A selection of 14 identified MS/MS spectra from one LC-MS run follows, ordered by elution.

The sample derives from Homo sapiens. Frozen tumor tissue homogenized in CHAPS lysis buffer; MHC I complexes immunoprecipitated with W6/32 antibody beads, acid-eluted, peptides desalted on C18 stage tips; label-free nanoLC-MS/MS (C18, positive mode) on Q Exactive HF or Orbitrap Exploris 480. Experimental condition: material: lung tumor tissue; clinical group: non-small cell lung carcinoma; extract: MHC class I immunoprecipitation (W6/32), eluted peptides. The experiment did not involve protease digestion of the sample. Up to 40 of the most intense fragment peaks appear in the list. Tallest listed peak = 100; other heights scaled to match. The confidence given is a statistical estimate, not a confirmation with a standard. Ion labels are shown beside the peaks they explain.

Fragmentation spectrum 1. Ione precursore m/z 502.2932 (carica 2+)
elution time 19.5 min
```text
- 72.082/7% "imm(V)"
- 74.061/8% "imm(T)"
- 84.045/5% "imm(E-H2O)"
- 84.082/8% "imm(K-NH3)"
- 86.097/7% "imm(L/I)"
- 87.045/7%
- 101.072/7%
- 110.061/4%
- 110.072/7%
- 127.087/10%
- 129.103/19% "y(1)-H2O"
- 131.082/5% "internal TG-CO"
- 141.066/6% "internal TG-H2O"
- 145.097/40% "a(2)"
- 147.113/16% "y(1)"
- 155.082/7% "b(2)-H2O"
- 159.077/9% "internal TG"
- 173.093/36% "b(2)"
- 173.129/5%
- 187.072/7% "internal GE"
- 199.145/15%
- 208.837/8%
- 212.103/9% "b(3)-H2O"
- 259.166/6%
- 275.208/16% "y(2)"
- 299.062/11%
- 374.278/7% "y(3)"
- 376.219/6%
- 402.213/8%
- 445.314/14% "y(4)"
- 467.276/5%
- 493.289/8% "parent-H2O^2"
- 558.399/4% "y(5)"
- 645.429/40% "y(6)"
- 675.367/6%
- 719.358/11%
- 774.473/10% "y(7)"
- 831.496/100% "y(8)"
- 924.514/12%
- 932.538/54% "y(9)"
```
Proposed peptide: ATGESIAVKK
Estimated confidence: confident, 99%
Precursor mass error: +0.9 ppm | Backbone bonds with an ion: 9 of 9 | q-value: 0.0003 | Protein match: Protein artemis (DCLRE1C, Q96SD1) | Protein positions: 675-684 | Observed mass: 1002.572 Da

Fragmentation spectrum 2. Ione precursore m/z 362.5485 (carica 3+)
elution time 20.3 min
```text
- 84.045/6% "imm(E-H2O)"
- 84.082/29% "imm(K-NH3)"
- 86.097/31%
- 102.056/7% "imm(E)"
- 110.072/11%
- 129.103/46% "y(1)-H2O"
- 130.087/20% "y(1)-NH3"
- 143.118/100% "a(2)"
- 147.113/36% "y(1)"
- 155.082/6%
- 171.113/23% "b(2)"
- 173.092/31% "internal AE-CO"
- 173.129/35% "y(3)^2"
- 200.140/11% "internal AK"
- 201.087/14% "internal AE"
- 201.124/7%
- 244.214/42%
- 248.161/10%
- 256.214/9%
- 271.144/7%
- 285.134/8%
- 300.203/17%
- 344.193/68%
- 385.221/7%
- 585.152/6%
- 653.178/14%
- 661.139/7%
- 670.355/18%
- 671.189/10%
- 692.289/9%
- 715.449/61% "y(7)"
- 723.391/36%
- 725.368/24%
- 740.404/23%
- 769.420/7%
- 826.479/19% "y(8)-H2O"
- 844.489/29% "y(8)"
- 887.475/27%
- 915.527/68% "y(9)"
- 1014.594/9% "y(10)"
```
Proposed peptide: AVAEGAKNVVK
Estimated confidence: confident, 99%
Precursor mass error: -0.4 ppm | Backbone bonds with an ion: 6 of 10 | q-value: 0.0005 | Protein match: Serine/threonine-protein kinase N3 (PKN3, Q6P5Z2) | Protein positions: 192-202 | Observed mass: 1084.624 Da

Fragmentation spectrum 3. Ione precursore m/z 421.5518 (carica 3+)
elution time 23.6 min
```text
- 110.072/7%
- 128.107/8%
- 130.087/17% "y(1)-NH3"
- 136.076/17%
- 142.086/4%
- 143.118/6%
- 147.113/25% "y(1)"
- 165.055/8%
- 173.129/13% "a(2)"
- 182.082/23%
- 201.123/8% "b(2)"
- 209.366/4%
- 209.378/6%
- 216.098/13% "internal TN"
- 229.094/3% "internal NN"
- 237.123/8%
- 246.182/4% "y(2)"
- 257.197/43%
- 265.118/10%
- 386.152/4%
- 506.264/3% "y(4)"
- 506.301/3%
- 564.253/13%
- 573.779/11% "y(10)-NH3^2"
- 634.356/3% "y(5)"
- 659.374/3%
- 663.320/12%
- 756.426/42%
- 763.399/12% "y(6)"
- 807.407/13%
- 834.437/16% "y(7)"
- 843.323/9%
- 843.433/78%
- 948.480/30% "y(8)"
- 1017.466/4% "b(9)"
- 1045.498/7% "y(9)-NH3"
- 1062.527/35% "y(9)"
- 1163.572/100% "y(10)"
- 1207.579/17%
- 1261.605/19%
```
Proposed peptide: VTNNAEKEMVK
Estimated confidence: confident, 99%
Precursor mass error: -0.1 ppm | Backbone bonds with an ion: 9 of 10 | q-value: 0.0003 | Protein match: TPR and ankyrin repeat-containing protein 1 (TRANK1, O15050) | Protein positions: 2057-2067 | Observed mass: 1261.634 Da

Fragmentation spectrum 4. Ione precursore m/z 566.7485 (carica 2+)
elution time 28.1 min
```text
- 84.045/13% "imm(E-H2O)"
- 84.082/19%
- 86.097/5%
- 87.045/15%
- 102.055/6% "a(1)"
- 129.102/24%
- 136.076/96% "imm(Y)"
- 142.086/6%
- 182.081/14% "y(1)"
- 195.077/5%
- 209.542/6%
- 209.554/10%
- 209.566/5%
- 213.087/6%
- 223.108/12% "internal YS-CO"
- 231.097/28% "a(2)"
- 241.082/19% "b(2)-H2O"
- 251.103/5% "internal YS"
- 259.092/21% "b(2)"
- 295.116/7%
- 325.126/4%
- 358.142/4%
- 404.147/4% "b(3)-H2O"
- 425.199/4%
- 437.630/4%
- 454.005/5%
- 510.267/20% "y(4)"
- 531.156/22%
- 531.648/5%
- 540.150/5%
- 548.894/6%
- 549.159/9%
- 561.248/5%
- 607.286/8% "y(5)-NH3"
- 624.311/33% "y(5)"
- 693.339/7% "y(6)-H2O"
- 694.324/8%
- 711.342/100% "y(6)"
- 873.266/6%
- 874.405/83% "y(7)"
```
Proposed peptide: EEYSNTRAY
Estimated confidence: confident, 99%
Precursor mass error: -0.7 ppm | Backbone bonds with an ion: 5 of 8 | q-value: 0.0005 | Protein match: Cyclic GMP-AMP synthase (CGAS, Q8N884) | Protein positions: 240-248 | Observed mass: 1131.482 Da

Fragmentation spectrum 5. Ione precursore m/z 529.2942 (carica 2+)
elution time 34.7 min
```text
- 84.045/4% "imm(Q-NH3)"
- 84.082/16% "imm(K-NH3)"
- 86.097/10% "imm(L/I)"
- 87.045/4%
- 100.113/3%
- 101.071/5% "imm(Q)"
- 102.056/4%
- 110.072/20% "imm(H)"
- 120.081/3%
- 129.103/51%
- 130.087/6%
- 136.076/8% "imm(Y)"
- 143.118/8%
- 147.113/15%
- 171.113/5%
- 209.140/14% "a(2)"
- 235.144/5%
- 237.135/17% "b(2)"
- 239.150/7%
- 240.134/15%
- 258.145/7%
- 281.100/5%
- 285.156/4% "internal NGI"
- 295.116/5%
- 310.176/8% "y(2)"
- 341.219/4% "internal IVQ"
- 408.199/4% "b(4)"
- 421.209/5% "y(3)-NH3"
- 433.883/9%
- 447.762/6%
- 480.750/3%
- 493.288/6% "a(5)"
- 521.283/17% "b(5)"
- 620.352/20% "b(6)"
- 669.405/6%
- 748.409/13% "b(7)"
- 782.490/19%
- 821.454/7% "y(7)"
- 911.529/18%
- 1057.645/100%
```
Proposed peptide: HVNGIVQKY
Estimated confidence: confident, 99%
Precursor mass error: +2.1 ppm | Backbone bonds with an ion: 5 of 8 | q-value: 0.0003 | Protein match: Erythroid differentiation-related factor 1 (EDRF1, Q3B7T1) | Protein positions: 370-378 | Observed mass: 1056.574 Da

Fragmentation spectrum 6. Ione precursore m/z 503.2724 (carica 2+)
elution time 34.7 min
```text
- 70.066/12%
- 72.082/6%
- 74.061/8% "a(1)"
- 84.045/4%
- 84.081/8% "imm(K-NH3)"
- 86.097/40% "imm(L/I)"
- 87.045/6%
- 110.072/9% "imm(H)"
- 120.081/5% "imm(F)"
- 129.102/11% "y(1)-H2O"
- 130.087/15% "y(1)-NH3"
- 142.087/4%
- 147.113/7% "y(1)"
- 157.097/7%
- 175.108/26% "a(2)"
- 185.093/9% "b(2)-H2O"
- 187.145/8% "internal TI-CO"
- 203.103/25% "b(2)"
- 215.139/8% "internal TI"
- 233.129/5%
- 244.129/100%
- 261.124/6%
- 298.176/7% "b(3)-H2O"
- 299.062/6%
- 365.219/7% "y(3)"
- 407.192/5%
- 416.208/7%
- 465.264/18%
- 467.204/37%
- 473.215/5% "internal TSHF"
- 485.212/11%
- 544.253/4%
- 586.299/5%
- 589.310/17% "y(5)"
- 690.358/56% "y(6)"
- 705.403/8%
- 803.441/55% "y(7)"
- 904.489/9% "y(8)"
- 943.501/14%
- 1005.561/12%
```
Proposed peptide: TTITSHFAK
Estimated confidence: confident, 99%
Precursor mass error: +1.1 ppm | Backbone bonds with an ion: 6 of 8 | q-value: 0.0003 | Protein match: DNA (cytosine-5)-methyltransferase 1 (DNMT1, P26358) | Protein positions: 165-173 | Observed mass: 1004.530 Da

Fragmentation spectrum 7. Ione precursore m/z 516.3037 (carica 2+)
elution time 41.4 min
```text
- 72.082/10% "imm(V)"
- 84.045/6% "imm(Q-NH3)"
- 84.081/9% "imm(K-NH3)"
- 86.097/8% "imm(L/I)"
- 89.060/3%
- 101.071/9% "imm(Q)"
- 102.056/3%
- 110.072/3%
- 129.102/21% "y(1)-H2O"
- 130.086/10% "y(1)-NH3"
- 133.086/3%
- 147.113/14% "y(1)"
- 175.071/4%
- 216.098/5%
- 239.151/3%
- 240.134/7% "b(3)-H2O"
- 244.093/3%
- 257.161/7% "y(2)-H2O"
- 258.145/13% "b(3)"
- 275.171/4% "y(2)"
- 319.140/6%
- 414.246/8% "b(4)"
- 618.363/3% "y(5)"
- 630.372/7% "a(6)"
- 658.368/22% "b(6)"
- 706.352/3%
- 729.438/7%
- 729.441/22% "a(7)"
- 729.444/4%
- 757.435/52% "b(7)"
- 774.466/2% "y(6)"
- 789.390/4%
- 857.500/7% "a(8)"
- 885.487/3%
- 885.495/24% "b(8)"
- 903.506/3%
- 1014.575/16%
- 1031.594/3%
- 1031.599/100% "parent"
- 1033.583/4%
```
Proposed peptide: GSLRPFVQK
Estimated confidence: confident, 99%
Precursor mass error: +0.5 ppm | Backbone bonds with an ion: 5 of 8 | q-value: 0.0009 | Protein match: Beta/gamma crystallin domain-containing protein 1 (CRYBG1, Q9Y4K1) | Protein positions: 1986-1994 | Observed mass: 1030.593 Da

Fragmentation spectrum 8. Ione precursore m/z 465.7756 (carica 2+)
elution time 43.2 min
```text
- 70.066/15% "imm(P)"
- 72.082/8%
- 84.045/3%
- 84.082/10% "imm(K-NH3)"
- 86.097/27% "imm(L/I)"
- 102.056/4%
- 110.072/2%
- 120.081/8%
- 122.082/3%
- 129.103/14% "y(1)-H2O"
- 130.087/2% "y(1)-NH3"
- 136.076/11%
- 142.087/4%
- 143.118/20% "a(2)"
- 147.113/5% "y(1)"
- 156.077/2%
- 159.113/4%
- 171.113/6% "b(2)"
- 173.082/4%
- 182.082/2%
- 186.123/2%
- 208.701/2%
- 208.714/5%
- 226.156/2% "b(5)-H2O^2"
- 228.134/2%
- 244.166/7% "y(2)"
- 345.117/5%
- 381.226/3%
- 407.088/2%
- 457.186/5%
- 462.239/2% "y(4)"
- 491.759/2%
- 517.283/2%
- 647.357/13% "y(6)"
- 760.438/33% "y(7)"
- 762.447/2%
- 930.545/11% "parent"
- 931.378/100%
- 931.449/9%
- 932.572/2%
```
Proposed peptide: GILGKSMPK
Estimated confidence: confident, 99%
Precursor mass error: -0.2 ppm | Backbone bonds with an ion: 5 of 8 | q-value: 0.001 | Protein match: 3'-5' RNA nuclease TATDN2 (TATDN2, Q93075) | Protein positions: 193-201 | Observed mass: 929.537 Da

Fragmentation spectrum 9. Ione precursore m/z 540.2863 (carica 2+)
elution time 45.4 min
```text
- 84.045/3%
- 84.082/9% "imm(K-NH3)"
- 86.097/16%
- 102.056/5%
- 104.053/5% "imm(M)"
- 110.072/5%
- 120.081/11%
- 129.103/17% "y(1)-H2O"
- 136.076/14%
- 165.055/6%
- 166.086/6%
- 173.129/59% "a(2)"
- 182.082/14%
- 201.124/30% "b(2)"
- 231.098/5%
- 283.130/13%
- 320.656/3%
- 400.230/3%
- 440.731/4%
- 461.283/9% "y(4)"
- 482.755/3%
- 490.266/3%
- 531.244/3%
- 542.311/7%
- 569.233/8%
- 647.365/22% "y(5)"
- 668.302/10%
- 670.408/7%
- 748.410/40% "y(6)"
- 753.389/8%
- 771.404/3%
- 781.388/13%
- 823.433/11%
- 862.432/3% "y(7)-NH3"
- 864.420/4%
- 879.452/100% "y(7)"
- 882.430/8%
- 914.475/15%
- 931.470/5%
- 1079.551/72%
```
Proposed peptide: TVMTWARSK
Estimated confidence: confident, 99%
Precursor mass error: -1.2 ppm | Backbone bonds with an ion: 4 of 8 | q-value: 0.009 | Protein match: Adenylate kinase 7 (AK7, Q96M32) | Protein positions: 154-162 | Observed mass: 1078.558 Da

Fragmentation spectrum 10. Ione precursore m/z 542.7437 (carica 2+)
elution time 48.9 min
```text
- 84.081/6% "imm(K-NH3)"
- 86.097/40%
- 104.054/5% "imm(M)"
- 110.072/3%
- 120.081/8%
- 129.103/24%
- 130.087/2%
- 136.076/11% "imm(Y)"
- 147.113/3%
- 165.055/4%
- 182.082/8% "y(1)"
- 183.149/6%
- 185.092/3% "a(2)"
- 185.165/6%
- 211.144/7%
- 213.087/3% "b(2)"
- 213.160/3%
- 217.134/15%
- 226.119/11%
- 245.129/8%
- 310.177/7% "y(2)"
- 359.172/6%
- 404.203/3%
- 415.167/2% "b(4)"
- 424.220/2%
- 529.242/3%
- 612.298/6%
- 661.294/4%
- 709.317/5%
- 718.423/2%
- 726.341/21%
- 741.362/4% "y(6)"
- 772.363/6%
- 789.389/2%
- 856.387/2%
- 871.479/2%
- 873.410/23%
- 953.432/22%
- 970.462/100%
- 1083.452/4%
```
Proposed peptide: DPMAMTQKY
Estimated confidence: fairly confident, 90%
Precursor mass error: -0.1 ppm | Backbone bonds with an ion: 5 of 8 | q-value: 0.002 | Protein match: Splicing factor 3B subunit 2 (SF3B2, Q13435) | Protein positions: 836-844 | Observed mass: 1083.473 Da
Apparently also in the isolation window: IPFNSTNKY, 2+, precursor 542.28. Ions: b(2) 211.144, y(3) 424.220, y(5) 612.298, y(6) 726.341, y(7) 873.410, y(8) 970.462

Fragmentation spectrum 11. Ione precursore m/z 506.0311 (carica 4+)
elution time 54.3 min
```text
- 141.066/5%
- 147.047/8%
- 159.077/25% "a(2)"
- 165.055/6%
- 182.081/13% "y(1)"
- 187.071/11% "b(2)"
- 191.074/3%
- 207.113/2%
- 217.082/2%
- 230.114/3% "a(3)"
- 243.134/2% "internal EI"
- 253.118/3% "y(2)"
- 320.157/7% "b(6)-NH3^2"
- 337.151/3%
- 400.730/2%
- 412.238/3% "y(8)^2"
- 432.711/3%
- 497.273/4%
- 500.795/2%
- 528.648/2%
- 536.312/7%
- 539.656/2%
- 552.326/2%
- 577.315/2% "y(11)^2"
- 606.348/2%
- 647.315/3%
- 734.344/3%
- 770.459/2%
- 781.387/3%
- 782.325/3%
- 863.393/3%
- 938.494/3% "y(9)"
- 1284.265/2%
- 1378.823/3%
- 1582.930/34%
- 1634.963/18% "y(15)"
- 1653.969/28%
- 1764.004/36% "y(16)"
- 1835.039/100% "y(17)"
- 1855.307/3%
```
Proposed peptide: DAAEIRLVSKDGKSKGIAY
Estimated confidence: fairly confident, 90%
Precursor mass error: -0.0 ppm | Backbone bonds with an ion: 8 of 18 | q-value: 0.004 | Protein match: Nucleolin (NCL, P19338) | Protein positions: 415-433 | Observed mass: 2020.095 Da

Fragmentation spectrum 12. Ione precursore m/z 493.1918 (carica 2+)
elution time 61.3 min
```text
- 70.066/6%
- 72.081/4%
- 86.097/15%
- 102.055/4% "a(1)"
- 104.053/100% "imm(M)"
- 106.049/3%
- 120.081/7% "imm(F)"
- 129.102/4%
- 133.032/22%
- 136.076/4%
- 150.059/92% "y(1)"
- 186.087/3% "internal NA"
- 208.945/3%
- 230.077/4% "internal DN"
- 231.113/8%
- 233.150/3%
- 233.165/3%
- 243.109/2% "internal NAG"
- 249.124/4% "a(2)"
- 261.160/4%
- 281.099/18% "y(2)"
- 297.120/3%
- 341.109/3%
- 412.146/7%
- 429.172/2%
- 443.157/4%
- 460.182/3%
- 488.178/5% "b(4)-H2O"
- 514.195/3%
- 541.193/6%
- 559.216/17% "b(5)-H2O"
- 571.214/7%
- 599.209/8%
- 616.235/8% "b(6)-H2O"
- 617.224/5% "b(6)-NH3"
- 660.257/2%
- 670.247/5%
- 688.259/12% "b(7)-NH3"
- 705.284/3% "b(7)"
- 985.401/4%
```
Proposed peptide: EFDNAGAMM
Estimated confidence: fairly confident, 90%
Precursor mass error: +1.0 ppm | Backbone bonds with an ion: 2 of 8 | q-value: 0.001 | Observed mass: 984.369 Da

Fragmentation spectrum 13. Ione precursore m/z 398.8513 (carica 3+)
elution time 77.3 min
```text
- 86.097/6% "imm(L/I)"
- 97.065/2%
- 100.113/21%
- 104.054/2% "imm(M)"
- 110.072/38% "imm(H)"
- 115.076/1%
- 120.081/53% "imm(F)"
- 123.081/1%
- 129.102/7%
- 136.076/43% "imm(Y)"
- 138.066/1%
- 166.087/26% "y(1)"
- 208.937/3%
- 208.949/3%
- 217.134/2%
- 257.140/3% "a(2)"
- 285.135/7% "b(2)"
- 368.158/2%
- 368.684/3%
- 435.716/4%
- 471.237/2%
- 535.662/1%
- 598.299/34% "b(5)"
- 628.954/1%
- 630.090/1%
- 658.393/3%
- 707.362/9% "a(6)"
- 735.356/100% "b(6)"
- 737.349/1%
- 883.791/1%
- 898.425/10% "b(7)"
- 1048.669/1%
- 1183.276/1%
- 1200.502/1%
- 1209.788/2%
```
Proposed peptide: HFIAEHYMF
Estimated confidence: confident, 99%
Precursor mass error: -0.6 ppm | Backbone bonds with an ion: 5 of 8 | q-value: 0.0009 | Protein match: Sphingolipid delta(4)-desaturase DES1 (DEGS1, O15121) | Protein positions: 228-236 | Observed mass: 1193.532 Da

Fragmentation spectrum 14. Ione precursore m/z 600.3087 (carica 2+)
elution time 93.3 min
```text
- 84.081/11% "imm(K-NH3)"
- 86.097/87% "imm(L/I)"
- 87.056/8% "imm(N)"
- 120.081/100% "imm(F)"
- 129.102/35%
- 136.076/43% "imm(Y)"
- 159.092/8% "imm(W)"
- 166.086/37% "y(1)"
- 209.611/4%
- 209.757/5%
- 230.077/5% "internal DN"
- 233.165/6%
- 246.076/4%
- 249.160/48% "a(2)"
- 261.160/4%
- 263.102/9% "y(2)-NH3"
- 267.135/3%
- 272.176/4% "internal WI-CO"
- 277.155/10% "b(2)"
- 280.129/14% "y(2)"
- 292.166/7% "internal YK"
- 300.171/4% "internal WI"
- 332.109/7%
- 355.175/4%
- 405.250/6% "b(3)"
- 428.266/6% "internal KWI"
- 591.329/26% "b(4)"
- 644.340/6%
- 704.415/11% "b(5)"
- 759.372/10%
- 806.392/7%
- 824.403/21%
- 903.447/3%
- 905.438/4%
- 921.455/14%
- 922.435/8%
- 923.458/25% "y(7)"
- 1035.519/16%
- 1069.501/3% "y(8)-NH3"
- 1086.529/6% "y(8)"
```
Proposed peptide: IYKWITDNF
Estimated confidence: confident, 99%
Precursor mass error: +0.5 ppm | Backbone bonds with an ion: 7 of 8 | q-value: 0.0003 | Protein match: Forkhead box protein J1 (FOXJ1, Q92949) | Protein positions: 147-155 | Observed mass: 1198.603 Da